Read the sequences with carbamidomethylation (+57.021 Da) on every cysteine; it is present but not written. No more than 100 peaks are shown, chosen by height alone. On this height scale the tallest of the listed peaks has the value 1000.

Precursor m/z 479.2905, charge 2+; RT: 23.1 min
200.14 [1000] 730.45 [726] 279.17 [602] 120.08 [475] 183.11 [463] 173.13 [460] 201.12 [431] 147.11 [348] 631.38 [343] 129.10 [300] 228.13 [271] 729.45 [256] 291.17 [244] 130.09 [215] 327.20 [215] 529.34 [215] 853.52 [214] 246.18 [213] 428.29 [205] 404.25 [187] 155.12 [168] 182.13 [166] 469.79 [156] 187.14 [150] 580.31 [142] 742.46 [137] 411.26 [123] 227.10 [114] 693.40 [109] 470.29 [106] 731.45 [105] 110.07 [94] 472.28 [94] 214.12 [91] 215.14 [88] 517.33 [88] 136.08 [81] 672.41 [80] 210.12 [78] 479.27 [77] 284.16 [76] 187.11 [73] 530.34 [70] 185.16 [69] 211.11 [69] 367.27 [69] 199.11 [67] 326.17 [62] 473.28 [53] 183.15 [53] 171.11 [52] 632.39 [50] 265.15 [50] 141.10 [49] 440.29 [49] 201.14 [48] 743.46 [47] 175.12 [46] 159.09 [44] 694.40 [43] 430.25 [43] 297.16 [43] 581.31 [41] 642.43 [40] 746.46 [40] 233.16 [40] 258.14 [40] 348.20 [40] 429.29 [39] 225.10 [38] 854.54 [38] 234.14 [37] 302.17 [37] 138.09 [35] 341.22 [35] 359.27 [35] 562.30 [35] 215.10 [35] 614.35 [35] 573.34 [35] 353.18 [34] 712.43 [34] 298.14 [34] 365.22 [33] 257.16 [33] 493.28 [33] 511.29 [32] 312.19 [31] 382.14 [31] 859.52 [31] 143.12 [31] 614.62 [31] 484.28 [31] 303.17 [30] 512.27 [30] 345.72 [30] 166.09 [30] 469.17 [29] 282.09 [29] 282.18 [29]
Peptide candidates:
1. NLVNLIGSK (prob. 0.99)
Theoretical neutral mass: 956.5655 Da | Mass error: +1.0 ppm | Backbone bonds with an ion: 7 of 8 | Source protein: Citrate synthase, peroxisomal (CIT2, P08679) | Neutral mass: 956.566 Da
Fragment matches:
129.10 y(1)-H2O
130.09 y(1)-NH3
147.11 y(1)
200.14 a(2)
201.14 a(2) isotope
210.12 b(2)-H2O
211.11 b(2)-NH3
228.13 b(2)
234.14 y(2)
258.14 int. IGS
291.17 y(3)
327.20 b(3)
341.22 int. NLI
404.25 y(4)
440.29 int. LVNL
517.33 y(5)
614.35 y(6)-NH3
631.38 y(6)
632.39 y(6) isotope
712.43 y(7)-H2O
730.45 y(7)
731.45 y(7) isotope

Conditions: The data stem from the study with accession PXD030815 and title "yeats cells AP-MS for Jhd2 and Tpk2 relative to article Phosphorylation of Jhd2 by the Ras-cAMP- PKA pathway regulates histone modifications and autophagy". The material is from Saccharomyces cerevisiae. The study asks how glucose availability, via the Ras-cAMP-PKA pathway, regulates histone H3K4 trimethylation through phosphorylation of the demethylase Jhd2 by the PKA subunit Tpk2. Affinity purification-mass spectrometry of tagged Jhd2 and Tpk2 from yeast was used to find interacting proteins and to map Jhd2 phosphorylation sites (S321, S340). Sample details: material: affinity-purified protein complexes from cell lysate; medium: YPD rich medium; time: grown to OD600 1.0; extract: anti-FLAG or IgG bead affinity purification, on-bead trypsin digest. Digestion enzyme: trypsin. Fragmentation by HCD; spectra measured on Q Exactive HF.